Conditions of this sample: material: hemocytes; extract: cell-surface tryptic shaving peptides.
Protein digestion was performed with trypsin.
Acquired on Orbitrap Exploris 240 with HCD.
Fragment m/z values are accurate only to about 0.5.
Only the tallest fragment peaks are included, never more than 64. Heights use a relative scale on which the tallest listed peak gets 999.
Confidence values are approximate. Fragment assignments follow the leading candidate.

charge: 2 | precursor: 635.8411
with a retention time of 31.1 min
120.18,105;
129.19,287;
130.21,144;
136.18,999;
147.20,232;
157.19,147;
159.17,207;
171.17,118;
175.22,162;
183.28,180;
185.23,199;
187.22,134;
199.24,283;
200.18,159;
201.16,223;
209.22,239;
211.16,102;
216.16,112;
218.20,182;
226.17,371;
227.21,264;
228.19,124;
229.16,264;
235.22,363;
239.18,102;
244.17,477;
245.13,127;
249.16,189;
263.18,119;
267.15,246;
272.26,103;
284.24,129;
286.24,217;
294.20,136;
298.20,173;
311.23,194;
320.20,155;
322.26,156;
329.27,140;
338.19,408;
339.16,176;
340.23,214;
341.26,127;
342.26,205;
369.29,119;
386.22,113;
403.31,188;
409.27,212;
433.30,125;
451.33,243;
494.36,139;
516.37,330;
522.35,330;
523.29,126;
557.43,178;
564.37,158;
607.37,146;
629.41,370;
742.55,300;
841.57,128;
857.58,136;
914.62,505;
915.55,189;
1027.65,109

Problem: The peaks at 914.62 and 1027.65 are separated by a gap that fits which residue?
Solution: Gap 113.03: leucine or isoleucine (L/I), residue mass 113.08.

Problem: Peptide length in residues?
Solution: 11 residues.

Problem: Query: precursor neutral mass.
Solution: Mass (neutral) 1269.668 Da, computed as (m/z − 1.00728) × 2.

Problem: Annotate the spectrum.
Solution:
175.22,y1 +R
403.31,y3 +NN
516.37,y4 +I
629.41,y5 +I
742.55,y6 +I
857.58,y7 +D
914.62,y8 +G
1027.65,y9 +I
244.17,b2 +EN
157.19,y1-H2O
226.17,b2-H2O
340.23,b3-NH3
216.16,a2
329.27,a3
386.22,y3-NH3 or a4
915.55,y8 iso1

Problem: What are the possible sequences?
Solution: {"ENIGDIIINNR": "99%"}